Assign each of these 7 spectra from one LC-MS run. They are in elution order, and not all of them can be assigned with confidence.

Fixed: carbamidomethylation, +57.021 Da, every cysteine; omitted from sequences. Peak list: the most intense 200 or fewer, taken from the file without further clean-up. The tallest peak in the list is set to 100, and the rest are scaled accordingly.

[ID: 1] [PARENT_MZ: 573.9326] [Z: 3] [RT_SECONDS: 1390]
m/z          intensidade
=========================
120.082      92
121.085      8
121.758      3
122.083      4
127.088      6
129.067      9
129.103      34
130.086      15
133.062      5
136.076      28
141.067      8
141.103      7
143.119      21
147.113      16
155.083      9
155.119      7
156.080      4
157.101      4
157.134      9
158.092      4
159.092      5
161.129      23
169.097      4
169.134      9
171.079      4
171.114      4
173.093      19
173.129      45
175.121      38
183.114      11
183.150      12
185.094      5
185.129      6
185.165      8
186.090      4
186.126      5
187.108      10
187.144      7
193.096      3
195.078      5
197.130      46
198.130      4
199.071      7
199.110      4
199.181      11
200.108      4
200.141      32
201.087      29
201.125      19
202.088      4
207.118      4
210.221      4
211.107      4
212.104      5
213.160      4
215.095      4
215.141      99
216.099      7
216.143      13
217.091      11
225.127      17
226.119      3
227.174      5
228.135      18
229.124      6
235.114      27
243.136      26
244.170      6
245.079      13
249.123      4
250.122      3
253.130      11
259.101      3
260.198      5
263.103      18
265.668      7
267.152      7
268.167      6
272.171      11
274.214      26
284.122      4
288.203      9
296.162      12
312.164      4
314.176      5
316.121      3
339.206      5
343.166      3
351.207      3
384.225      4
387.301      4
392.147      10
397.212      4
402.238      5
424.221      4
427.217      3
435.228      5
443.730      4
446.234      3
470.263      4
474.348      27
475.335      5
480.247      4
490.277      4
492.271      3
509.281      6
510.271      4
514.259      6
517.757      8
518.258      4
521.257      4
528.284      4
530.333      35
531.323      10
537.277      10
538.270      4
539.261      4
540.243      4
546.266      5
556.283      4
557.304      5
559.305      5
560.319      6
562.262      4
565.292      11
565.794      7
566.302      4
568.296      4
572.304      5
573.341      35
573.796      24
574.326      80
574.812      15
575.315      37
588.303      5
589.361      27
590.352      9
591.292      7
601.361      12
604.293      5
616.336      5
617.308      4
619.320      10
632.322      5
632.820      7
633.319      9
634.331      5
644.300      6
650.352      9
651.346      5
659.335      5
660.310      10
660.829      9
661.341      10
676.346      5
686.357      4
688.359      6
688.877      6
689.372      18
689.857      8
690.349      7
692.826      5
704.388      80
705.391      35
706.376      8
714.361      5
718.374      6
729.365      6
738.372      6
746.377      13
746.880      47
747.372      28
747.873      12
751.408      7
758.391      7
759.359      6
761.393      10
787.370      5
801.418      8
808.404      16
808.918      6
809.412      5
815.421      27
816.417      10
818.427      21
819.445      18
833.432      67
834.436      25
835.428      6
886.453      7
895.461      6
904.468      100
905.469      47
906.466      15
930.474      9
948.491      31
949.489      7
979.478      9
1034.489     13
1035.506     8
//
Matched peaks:
- 120.082: imm F
- 530.333: y5
- 129.103: y1-H2O
- 818.427: y8
- 263.103: b2
- 147.113: y1
- 130.086: y1-NH3
- 1034.489: y10
- 601.361: y6
- 392.147: b3
- 761.393: y7
- 517.757: y10²⁺
- 121.085: imm F M+1
- 591.292: y11²⁺
- 265.668: y5²⁺
- 518.258: y10²⁺ M+1
Peptide matches:
1. FDEFFSEGCAPGSK[+14.0157]K	0.35

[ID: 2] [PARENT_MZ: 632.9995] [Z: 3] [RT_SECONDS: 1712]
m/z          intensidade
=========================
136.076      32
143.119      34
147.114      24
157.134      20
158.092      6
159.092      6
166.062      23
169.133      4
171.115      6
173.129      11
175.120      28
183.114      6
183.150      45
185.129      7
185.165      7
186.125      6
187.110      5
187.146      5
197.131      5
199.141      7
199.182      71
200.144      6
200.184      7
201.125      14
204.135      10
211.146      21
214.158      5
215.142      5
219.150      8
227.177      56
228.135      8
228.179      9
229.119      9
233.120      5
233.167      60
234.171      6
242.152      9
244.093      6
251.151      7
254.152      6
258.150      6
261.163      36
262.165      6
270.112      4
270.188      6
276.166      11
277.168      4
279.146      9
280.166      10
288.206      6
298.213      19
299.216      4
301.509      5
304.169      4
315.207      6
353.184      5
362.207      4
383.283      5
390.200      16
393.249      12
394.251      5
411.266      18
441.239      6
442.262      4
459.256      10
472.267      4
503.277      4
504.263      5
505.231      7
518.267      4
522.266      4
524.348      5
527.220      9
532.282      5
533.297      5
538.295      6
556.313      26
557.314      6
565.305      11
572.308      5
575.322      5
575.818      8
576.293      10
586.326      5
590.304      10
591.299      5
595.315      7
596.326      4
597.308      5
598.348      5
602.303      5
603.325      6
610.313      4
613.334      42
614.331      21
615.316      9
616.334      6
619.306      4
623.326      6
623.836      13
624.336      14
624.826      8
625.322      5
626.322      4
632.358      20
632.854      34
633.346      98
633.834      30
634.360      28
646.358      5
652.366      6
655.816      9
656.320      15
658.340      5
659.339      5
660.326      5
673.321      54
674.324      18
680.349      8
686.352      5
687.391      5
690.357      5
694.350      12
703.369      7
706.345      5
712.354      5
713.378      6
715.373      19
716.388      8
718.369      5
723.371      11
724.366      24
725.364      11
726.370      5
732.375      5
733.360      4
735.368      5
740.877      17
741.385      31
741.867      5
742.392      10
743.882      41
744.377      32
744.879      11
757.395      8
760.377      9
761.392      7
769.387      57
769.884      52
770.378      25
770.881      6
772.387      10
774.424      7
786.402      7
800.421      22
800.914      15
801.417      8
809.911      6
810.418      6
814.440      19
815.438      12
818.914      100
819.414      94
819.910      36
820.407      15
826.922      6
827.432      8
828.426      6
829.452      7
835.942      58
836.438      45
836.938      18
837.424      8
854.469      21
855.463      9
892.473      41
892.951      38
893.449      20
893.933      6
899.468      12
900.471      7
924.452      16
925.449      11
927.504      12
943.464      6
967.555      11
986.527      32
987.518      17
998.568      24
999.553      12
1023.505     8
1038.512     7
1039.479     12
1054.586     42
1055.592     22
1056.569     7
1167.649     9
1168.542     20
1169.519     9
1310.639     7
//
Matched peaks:
- 818.914: y14²⁺
- 819.414: y14²⁺ M+1
- 233.167: a2
- 769.387: y13²⁺
- 769.884: y13²⁺ M+1
- 819.910: y14²⁺ M+2
- 261.163: b2
- 136.076: imm Y
- 741.385: y12²⁺ M+1
- 175.120: y1
- 1168.542: y9
- 740.877: y12²⁺
- 924.452: y7
- 820.407: y14²⁺ M+3
- 1039.479: y8
- 694.350: y5
- 925.449: y7 M+1
- 565.305: y4
- 760.377: y13-H2O²⁺
- 655.816: y10²⁺
- 228.135: int(GGI)
- 703.369: y11-H2O²⁺
- 1310.639: y10
- 1056.569: b10-H2O
- 810.418: y14-H2O²⁺ M+1
- 158.092: y1-NH3
- 809.911: y14-H2O²⁺
- 262.165: b2 M+1
- 234.171: a2 M+1
- 288.206: y2
- 712.354: y11²⁺
- 658.340: b12-NH3²⁺
- 732.375: y12-NH3²⁺
- 304.169: int(FVG)
Peptide matches:
1. IFVGGIK[+14.0157]EDTEEYNLR	0.85
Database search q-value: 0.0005

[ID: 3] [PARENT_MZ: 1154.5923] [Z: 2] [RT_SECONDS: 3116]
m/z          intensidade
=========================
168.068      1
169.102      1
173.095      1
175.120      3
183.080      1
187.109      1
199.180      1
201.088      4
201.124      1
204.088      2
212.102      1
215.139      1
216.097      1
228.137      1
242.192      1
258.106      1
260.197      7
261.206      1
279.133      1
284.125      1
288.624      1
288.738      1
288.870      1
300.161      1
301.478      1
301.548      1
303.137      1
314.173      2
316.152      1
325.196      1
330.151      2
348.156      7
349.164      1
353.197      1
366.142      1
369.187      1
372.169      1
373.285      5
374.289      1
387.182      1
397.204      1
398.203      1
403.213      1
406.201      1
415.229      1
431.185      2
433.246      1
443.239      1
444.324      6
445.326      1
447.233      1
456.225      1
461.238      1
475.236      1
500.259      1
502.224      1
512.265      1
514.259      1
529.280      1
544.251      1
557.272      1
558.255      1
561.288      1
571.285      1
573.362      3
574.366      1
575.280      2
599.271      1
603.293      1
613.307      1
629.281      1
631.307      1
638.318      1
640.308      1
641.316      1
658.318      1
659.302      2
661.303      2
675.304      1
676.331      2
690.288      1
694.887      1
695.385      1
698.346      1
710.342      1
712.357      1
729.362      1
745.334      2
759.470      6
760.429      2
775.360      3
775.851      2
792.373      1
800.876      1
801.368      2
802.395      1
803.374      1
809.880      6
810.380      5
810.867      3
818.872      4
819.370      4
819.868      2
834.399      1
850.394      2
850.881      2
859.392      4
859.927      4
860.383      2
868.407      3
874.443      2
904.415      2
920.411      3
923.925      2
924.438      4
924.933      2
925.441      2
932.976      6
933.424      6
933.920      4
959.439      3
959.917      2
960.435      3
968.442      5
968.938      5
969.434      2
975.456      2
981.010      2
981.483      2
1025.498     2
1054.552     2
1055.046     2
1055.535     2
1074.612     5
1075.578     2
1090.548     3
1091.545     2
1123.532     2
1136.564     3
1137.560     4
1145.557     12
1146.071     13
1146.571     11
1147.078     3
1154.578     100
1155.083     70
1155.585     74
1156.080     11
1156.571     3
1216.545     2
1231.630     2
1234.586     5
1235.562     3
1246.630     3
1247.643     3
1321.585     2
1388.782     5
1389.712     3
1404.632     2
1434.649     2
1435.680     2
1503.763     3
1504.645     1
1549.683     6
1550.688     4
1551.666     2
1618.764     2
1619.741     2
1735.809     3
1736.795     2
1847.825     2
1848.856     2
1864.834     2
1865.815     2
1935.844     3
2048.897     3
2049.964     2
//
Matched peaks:
- 1154.578: prec²⁺
- 1155.585: prec²⁺ M+2
- 1155.083: prec²⁺ M+1
- 1145.557: prec-H2O²⁺
- 1156.080: prec²⁺ M+3
- 260.197: y2
- 348.156: b3
- 1549.683: b14
- 444.324: y4
- 809.880: b15-H2O²⁺
- 759.470: y7
- 810.380: b15-H2O²⁺ M+1
- 373.285: y3
- 1234.586: b11
- 968.442: b18²⁺
- 968.938: b18²⁺ M+1
- 1388.782: y13
- 1074.612: y10
- 1550.688: b14 M+1
- 818.872: b15²⁺
- 201.088: b2
- 819.370: b15²⁺ M+1
- 859.392: b16-H2O²⁺
- 1246.630: y12
- 573.362: y5
- 775.360: b14²⁺
- 959.439: b18-H2O²⁺
- 868.407: b16²⁺
- 1247.643: y12 M+1
- 1503.763: y14
- 1735.809: b16
- 920.411: b8
- 1935.844: b18
- 969.434: b18²⁺ M+2
- 923.925: b17-H2O²⁺
- 1434.649: b13
- 1321.585: b12
- 1864.834: b17
- 1619.741: b15-NH3
- 1216.545: b11-H2O
- 1847.825: b17-NH3
- 659.302: b6-NH3
- 314.173: int(EAL)
- 1055.046: y19²⁺ M+1
- 981.010: y18²⁺
- 819.868: b15²⁺ M+2
- 661.303: b12²⁺
- 959.917: b18-NH3²⁺
- 1054.552: y19²⁺
- 676.331: b6
- 330.151: b3-H2O
- 575.280: b5
- 316.152: int(DSL)
- 461.238: b4
- 695.385: y13²⁺ M+1
- 658.318: b6-H2O
- 558.255: b5-NH3
- 445.326: y4 M+1
- 433.246: a4
- 694.887: y13²⁺
- 216.097: int(NT)
- 557.272: b5-H2O
- 187.109: int(SV)
- 374.289: y3 M+1
- 201.124: int(SL)
- 228.137: int(LN)
- 183.080: b2-H2O
- 574.366: y5 M+1
- 173.095: a2
Peptide matches:
1. EAFLNTEDK[+14.0157]GDSLDSVEALIK	0.70
2. EAFLNTEDKGD[+14.0157]SLDSVEALIK	0.20
Localization is not certain.

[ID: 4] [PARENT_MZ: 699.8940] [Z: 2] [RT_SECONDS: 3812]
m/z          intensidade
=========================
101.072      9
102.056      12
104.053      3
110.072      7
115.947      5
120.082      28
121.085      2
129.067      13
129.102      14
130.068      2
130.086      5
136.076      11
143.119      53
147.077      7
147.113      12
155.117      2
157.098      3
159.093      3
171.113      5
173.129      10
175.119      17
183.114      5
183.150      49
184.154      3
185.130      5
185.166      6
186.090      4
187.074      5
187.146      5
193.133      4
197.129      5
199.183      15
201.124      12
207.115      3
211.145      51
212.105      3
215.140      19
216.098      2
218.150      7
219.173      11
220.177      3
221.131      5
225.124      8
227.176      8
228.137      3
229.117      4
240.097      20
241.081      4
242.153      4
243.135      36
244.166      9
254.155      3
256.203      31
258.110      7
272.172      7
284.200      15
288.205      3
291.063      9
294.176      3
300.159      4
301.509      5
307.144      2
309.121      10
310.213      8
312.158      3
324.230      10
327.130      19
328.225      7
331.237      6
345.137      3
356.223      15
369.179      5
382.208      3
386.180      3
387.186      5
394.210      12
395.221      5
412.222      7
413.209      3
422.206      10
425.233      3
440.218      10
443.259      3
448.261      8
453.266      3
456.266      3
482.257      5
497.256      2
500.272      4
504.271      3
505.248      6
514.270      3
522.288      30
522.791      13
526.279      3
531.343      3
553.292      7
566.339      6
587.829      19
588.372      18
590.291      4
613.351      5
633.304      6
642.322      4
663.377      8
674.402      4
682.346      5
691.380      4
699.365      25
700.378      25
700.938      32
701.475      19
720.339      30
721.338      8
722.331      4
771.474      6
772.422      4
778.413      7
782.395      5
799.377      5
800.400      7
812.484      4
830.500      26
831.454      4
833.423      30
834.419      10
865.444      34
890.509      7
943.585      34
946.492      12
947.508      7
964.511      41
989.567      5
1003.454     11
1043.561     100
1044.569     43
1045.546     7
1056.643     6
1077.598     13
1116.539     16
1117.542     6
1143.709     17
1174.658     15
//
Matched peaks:
- 1043.561: y9
- 1044.569: y9 M+1
- 243.135: b2
- 720.339: y6
- 522.288: y9²⁺
- 833.423: y7
- 215.140: a2
- 356.223: b3
- 129.102: y1-H2O
- 522.791: y9²⁺ M+1
- 147.113: y1
- 946.492: y8
- 102.056: a1
- 324.230: int(IIP)
- 834.419: y7 M+1
- 101.072: imm Q
- 244.166: y2
- 225.124: b2-H2O
- 721.338: y6 M+1
- 328.225: a3
- 633.304: y5
- 505.248: y4
- 130.086: y1-NH3
- 691.380: prec-NH3²⁺
- 453.266: b4
Peptide matches:
1. [+27.9949]-TIIPLISQCTPK	0.80

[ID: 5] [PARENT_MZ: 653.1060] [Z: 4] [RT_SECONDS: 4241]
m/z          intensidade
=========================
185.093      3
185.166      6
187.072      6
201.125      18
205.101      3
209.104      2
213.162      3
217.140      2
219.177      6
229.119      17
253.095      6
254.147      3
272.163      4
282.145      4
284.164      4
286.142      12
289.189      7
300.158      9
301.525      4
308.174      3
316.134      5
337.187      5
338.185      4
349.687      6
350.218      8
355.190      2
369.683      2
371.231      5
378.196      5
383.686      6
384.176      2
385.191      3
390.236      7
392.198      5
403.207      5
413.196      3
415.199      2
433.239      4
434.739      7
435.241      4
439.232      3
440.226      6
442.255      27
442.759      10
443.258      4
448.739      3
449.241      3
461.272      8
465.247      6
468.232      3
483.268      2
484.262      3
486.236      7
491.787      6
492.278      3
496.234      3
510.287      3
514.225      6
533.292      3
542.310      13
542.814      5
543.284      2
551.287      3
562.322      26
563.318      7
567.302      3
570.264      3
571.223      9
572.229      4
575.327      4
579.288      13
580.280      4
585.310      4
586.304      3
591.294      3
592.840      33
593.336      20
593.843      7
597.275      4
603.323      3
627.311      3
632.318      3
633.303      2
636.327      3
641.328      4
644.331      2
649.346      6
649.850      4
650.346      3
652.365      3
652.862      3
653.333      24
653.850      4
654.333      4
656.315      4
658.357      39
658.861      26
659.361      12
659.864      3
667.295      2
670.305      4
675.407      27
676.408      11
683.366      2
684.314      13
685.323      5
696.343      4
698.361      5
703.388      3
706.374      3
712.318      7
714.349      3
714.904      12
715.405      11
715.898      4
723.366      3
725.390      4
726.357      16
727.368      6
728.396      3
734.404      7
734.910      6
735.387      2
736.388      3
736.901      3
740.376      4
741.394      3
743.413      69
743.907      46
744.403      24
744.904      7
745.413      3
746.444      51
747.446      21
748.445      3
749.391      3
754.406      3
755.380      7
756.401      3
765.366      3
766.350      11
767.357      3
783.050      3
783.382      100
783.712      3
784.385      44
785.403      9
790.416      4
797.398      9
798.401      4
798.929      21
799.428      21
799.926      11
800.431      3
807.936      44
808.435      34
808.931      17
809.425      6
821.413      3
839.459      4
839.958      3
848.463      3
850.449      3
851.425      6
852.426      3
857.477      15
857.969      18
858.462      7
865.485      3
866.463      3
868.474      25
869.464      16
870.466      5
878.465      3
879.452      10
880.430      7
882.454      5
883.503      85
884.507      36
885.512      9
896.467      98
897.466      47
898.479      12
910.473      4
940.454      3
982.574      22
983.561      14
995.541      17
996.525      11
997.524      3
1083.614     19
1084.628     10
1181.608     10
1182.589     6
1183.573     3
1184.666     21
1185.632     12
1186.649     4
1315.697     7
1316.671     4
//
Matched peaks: -
Peptide matches: unassigned

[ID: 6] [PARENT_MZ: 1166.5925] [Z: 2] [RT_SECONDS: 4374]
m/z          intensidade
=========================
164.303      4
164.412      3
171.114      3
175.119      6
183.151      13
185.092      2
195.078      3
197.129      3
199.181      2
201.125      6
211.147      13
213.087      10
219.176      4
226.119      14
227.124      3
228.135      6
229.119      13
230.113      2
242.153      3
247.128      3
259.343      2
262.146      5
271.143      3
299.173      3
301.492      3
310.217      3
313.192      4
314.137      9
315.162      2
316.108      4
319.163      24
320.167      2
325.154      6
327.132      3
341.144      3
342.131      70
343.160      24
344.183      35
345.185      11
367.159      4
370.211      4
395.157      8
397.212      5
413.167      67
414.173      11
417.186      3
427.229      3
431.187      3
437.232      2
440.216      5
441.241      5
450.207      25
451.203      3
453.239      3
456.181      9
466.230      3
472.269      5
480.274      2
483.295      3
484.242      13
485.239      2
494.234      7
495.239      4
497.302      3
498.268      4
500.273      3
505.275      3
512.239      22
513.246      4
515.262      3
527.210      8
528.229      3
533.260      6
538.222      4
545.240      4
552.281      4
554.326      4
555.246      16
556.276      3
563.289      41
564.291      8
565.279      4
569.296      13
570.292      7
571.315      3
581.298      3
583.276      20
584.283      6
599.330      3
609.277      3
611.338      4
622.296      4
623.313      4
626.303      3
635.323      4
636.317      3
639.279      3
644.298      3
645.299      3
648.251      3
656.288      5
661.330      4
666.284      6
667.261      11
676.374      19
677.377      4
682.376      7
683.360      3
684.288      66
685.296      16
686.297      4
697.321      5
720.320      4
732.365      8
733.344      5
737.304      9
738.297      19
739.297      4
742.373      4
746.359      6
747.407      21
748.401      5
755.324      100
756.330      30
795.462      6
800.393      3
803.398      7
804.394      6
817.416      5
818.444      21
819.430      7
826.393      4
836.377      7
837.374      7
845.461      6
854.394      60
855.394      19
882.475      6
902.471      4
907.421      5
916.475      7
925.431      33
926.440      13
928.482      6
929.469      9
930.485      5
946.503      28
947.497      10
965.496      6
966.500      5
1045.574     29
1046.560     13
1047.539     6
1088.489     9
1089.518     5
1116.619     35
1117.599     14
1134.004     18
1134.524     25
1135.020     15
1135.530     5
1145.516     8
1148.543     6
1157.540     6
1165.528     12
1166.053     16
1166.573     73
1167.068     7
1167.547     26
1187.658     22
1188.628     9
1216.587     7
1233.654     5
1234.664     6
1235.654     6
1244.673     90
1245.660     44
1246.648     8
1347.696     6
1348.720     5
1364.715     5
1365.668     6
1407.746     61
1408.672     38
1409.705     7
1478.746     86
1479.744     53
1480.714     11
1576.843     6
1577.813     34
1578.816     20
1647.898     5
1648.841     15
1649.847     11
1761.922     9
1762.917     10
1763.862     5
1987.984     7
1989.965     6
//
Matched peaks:
- 755.324: b7
- 1244.673: y13
- 1478.746: y15
- 342.131: int(PDE)
- 413.167: int(PDEA)
- 684.288: b6
- 1407.746: y14
- 854.394: b8
- 1479.744: y15 M+1
- 563.289: y5
- 1116.619: y11
- 1577.813: y16
- 925.431: b9
- 756.330: b7 M+1
- 1045.574: y10
- 946.503: y9
- 450.207: y4
- 343.160: b3
- 319.163: y3
- 512.239: int(PDEAV)
- 1187.658: y12
- 747.407: y7
- 818.444: y8
- 1578.816: y16 M+1
- 583.276: int(PDEAVA)
- 676.374: y6
- 855.394: b8 M+1
- 738.297: b7-NH3
- 685.296: b6 M+1
- 555.246: b5
- 1648.841: y17
- 926.440: b9 M+1
- 229.119: b2
- 667.261: b6-NH3
- 1649.847: y17 M+1
- 414.173: int(PDEA) M+1
- 213.087: int(PD)
- 1088.489: b10
- 737.304: b7-H2O
- 929.469: y9-NH3
- 564.291: y5 M+1
- 1145.516: b11
- 836.377: b8-H2O
- 837.374: b8-H2O M+1
- 201.125: a2
- 1989.965: y20
- 325.154: b3-H2O
- 666.284: b6-H2O
- 228.135: int(IN)
- 928.482: y9-H2O
- 584.283: int(PDEAVA) M+1
- 440.216: b4
- 262.146: y2
- 656.288: a6
- 907.421: b9-H2O
- 739.297: b7-NH3 M+1
- 826.393: a8
- 370.211: int(AAVQ)
- 677.377: y6 M+1
- 686.297: b6 M+2
- 513.246: int(PDEAV) M+1
- 538.222: b5-NH3
- 299.173: int(AVQ)
- 242.153: int(AVA)
- 327.132: int(NPD)
- 271.143: int(QAA)
- 171.114: int(AV)
- 315.162: a3
- 185.092: int(PD-CO)
- 320.167: y3 M+1
Peptide matches:
1. [+27.9949]-SINPDEAVAYGAAVQAAILMGDK	0.85
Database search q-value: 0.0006

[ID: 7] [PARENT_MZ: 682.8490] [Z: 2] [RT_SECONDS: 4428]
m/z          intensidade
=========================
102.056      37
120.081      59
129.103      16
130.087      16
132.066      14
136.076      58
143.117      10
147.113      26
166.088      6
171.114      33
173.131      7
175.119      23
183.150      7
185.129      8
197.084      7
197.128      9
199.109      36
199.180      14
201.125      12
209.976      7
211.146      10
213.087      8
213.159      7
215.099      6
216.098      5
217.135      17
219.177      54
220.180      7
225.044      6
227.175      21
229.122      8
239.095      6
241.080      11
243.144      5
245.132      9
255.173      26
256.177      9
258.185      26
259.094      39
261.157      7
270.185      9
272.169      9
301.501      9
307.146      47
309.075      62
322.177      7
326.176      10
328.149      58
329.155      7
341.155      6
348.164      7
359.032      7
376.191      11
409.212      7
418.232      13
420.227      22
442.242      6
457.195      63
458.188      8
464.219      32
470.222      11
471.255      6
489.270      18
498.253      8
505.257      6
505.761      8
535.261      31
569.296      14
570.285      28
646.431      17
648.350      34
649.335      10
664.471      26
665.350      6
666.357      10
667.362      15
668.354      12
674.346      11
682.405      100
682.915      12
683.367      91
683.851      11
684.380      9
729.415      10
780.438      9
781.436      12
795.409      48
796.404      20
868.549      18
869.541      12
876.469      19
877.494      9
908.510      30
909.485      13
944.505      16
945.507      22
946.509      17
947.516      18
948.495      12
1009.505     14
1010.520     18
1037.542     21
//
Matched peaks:
- 457.195: b4
- 120.081: imm F
- 328.149: b3
- 795.409: y6
- 307.146: y2
- 102.056: imm E
- 199.109: b2
- 648.350: y5
- 171.114: a2
- 535.261: y4
- 908.510: y7
- 570.285: b5
- 147.113: y1
- 420.227: y3
- 1037.542: y8
- 489.270: int(LFLD)
- 130.087: y1-NH3
- 129.103: y1-H2O
- 376.191: int(FLD)
- 674.346: prec-NH3²⁺
- 329.155: b3 M+1
Peptide matches:
1. [+27.9949]-GIEELFLDLCK	0.90
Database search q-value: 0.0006

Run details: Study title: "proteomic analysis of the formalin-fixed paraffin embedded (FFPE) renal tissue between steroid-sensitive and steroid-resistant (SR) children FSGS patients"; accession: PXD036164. Material from Homo sapiens was analysed. Recorded for this sample: material: kidney biopsy, formalin-fixed paraffin-embedded; clinical group: focal segmental glomerulosclerosis (children). Protein digestion was performed with trypsin. MS2 spectra: HCD, acquired on Q Exactive HF.